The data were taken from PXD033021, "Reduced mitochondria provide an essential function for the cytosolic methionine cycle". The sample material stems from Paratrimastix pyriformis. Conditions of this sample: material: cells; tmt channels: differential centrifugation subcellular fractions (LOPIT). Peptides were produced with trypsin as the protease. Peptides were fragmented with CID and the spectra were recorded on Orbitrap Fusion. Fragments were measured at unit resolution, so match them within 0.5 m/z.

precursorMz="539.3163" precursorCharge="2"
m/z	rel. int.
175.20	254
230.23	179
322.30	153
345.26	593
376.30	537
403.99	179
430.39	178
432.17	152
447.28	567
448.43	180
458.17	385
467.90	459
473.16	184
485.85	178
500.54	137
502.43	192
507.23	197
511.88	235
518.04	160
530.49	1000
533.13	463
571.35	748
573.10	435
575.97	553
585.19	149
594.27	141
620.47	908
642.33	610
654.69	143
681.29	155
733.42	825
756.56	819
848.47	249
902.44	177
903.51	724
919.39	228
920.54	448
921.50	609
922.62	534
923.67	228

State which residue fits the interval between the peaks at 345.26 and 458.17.
A gap of 112.91 fits leucine or isoleucine (L/I), residue mass 113.08.

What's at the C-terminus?
Arginine, written R.

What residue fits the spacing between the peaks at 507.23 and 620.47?
Observed difference: 113.24. Matching residue: leucine or isoleucine (L/I). Residue mass: 113.08.

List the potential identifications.
* (tmt)-DLLANFR, high

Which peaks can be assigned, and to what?
175.20 is y1, 322.30 is y2, 345.26 is b1, 430.39 is a2, 458.17 is b2, 507.23 is y4, 530.49 is prec-H2O++, 571.35 is b3, 620.47 is y5, 642.33 is b4, 733.42 is y6, 756.56 is b5, 903.51 is b6

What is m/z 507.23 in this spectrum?
For m/z 507.23, the assignment is y4: the last 4 residues (ANFR), charge 1+.

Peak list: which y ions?
y1, y2, y4, y5 and y6.